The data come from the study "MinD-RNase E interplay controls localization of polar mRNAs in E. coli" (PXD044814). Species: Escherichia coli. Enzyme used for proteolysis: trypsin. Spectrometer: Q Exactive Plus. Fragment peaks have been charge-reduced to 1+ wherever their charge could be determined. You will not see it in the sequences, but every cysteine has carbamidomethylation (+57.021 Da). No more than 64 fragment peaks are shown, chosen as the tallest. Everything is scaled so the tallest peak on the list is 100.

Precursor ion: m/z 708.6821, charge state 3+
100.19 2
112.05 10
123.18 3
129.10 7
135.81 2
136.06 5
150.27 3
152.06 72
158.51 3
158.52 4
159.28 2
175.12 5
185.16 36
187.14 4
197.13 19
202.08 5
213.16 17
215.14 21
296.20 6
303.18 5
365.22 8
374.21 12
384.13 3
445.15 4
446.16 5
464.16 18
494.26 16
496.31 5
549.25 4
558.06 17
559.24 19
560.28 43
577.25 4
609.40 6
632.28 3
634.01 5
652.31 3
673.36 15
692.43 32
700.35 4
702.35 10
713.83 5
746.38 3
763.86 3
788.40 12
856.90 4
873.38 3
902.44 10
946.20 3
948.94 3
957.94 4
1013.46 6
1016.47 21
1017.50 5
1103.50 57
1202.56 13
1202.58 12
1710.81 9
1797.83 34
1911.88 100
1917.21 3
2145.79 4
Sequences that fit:
1) VINSGQVCNCAERVYVQK (confidence 60%)
2) another sequence or form (confidence 40%)
Peak identities:
713.83 → y11^2
1710.81 → y14 +GQV
1797.83 → y15 +S
1911.88 → y16 +N
213.16 → b2 +VI
129.10 → y1-18
185.16 → a2